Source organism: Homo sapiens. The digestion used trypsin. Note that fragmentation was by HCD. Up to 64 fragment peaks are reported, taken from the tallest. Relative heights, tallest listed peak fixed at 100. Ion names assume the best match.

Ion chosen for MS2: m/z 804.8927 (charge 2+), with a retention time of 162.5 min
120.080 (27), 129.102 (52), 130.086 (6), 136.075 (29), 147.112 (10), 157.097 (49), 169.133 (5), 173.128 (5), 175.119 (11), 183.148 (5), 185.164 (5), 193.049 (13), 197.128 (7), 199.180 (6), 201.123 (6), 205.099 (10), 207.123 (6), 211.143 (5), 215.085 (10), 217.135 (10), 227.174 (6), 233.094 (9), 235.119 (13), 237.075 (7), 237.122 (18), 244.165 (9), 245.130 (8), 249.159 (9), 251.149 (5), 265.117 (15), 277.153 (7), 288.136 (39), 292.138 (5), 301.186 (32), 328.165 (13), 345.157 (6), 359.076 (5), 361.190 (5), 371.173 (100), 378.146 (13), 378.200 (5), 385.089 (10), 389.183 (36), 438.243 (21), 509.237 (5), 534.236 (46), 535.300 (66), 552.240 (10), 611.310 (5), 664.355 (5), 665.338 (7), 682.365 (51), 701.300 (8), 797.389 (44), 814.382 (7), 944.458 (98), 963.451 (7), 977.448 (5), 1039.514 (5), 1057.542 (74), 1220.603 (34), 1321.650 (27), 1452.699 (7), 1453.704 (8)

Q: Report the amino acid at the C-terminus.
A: K (lysine).

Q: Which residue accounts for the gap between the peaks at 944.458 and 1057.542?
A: Observed 113.084, residue mass 113.084, matched to leucine or isoleucine (L/I).

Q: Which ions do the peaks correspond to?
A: 120.080 imm(F) | 129.102 a1 | 130.086 y1-NH3 | 136.075 imm(Y) | 147.112 y1 | 157.097 b1 | 205.099 int. MT-CO | 207.123 int. PH-CO | 215.085 int. MT-H2O | 233.094 int. MT | 235.119 int. PH | 237.122 int. TY-CO | 244.165 y2 | 249.159 int. YL-CO | 265.117 int. TY | 277.153 int. YL | 288.136 b2 | 292.138 int. PHG | 301.186 y3 | 361.190 a3 | 371.173 b3-H2O | 378.200 int. TYL | 389.183 b3 | 438.243 y4 | 509.237 int. MTYL | 534.236 b4-H2O | 535.300 y5 | 682.365 y6 | 797.389 y7 | 944.458 y8 | 1057.542 y9 | 1220.603 y10 | 1321.650 y11 | 1452.699 y12 | 1453.704 y12 iso1

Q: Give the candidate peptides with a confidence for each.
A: (carb)-IMTYLFDFPHGPK (very high)

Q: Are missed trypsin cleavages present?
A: Count: 0.

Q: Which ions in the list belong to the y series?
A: y1, y2, y3, y4, y5, y6, y7, y8, y9, y10, y11 and y12.

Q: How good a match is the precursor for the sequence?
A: Compared with the calculated m/z (804.8976), the error amounts to -6.1 ppm.